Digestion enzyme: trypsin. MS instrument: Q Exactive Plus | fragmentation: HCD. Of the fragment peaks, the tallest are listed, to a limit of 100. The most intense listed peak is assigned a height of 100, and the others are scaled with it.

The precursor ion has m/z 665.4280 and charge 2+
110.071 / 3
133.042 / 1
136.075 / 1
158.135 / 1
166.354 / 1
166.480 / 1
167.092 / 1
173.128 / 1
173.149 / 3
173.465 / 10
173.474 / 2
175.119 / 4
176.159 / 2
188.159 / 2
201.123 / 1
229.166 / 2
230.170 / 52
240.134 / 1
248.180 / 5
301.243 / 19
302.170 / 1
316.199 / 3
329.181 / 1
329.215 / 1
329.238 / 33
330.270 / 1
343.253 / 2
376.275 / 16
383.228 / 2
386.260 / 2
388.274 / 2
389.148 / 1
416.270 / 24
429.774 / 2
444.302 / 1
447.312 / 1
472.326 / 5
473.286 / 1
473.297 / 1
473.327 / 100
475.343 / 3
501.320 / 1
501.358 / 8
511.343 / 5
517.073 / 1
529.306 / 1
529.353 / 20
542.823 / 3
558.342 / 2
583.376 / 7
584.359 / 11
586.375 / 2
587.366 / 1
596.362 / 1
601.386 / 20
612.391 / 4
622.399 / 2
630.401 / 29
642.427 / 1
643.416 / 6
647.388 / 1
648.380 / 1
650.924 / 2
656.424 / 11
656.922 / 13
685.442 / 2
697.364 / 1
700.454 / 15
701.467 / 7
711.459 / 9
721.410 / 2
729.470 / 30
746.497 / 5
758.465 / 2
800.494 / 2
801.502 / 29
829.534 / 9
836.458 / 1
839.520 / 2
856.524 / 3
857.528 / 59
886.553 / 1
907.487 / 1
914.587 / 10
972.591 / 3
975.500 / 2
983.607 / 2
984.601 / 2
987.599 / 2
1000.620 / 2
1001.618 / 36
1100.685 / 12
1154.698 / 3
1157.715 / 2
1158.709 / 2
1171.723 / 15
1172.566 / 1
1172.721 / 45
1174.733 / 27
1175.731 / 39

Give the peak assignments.
173.128	int. SI-CO
201.123	int. SI
230.170	intact tag
301.243	a1
302.170	int. SIT
329.181	int. TVQ
329.238	b1
376.275	y1
388.274	a2
416.270	b2
473.327	y2
501.358	a3
511.343	b3-H2O
529.353	b3
583.376	y3-H2O
584.359	y3-NH3
601.386	y3
612.391	b4-H2O
630.401	b4
656.424	precursor-H2O++
656.922	precursor-H2O++ 13C
700.454	y4
711.459	b5-H2O
729.470	b5
801.502	y5
829.534	a6
839.520	b6-H2O
857.528	b6
914.587	y6
983.607	y7-H2O
1001.618	y7

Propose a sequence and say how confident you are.
(+229.16)-VSITVQPK(+229.16), probability 99%

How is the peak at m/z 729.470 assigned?
m/z 729.470 is identified as b5, representing the first 5 residues (VSITV), charge 1+.

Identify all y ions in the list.
y1, y2, y3, y4, y5, y6 and y7.